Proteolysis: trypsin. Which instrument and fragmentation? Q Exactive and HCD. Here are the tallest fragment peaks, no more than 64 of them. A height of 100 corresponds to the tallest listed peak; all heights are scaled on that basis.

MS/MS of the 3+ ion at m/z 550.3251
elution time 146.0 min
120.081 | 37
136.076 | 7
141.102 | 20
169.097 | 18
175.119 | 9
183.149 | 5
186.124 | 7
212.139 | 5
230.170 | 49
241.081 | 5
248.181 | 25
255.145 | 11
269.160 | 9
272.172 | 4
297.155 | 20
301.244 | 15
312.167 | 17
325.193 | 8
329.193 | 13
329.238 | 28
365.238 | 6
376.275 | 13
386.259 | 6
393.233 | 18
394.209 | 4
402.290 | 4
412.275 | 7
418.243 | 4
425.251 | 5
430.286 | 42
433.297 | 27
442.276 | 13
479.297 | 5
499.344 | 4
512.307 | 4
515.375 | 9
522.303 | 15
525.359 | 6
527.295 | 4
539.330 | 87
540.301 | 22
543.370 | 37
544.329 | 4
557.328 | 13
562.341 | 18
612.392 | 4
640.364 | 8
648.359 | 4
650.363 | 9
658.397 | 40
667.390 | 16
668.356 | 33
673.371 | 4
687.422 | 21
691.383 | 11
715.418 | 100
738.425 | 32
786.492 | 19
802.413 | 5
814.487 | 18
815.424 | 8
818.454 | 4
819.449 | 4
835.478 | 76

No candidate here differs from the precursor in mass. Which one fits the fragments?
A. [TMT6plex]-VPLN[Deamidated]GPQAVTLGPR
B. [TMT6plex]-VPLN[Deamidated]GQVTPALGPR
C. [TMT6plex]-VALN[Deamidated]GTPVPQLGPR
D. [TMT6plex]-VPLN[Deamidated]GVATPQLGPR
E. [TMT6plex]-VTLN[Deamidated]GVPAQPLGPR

E, i.e. [TMT6plex]-VTLN[Deamidated]GVPAQPLGPR. Count the b and y ions that match: 5 for A, 5 for B, 6 for C, 6 for D and 15 for E.

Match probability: 0.99
Fragment assignments: b5 715.418; y5 539.330; y8 835.478; whole tag 230.170; b2 430.286; b4 658.397; b3 543.370; y7 738.425; b1 329.238; a5 687.422; int(PAQ) 297.155; int(PA-CO) 141.102; a6 786.492; b6 814.487; int(PA) 169.097; y3-NH3 312.167; y6 667.390; a1 301.244; y5-NH3 522.303; y4 442.276; y3 329.193; y2-NH3 255.145; y1 175.119; y6-NH3 650.363; a3 515.375; b2-H2O 412.275; b3-H2O 525.359; y4-NH3 425.251; y2 272.172; int(PAQP) 394.209; y8 2+ 418.243; a2 402.290; y8-NH3 818.454